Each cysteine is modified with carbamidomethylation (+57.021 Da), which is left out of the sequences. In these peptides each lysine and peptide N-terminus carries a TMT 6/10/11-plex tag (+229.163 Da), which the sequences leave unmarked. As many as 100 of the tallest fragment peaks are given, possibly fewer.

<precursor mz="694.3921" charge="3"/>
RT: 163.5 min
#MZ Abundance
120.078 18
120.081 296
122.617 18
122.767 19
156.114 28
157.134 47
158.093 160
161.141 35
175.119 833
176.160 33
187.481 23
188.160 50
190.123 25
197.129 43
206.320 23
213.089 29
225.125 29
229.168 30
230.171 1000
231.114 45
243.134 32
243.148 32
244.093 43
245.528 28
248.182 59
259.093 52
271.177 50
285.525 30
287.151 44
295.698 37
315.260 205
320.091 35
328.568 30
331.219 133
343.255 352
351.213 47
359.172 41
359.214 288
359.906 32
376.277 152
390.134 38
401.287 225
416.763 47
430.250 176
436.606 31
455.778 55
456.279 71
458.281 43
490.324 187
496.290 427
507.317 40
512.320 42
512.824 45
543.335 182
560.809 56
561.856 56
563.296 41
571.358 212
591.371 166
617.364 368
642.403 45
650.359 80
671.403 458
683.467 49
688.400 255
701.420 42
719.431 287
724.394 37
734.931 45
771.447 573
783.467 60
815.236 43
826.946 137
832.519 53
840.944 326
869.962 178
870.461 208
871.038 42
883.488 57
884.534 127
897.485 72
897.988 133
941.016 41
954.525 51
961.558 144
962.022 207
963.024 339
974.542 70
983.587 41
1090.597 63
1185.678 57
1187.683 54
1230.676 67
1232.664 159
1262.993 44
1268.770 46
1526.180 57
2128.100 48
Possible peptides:
- IFTQLEEFRASELLR (0.99)
Precursor error: +1.2 ppm; Cleavages seen: 12 of 14; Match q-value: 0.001; From protein: RNA helicase aquarius (AQR, O60306); Position in protein: 1004-1018; Protein's organism: Homo sapiens
Ion assignments: 230.171 = cleaved tag, 175.119 = y1, 496.290 = y8^2, 617.364 = y5, 343.255 = b1, 840.944 = b12^2, 120.081 = immonium F, 719.431 = b4, 688.400 = y6, 401.287 = y3, 870.461 = y14^2 13C, 315.260 = a1, 490.324 = b2, 869.962 = y14^2, 591.371 = b3, 158.093 = y1-NH3, 961.558 = b6, 897.988 = b13^2 13C, 897.485 = b13^2, 974.542 = y8-NH3, 1090.597 = b7, 560.809 = y9^2, 832.519 = b5, 259.093 = internal EE, 271.177 = y2-NH3, 701.420 = b4-H2O, 512.320 = y4-H2O, 724.394 = b10-NH3^2, 243.134 = internal LE, 225.125 = internal LE-H2O

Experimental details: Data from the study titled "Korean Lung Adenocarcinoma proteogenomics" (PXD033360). The sample was sourced from Homo sapiens. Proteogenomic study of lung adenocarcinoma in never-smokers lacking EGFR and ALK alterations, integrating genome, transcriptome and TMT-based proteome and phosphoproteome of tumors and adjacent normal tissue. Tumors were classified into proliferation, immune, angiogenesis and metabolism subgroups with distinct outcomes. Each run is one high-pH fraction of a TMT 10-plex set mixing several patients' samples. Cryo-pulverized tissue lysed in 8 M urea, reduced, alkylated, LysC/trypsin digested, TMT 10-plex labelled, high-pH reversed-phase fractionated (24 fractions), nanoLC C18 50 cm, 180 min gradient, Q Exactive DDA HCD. Recorded for this sample: material: lung tissue; clinical group: never-smoker lung adenocarcinoma without EGFR or ALK alteration; extract: tryptic peptides, high-pH reversed-phase fraction, global proteome; fraction: 10. Peptides were produced with trypsin as the protease. Fragmentation: HCD; instrument: Q Exactive.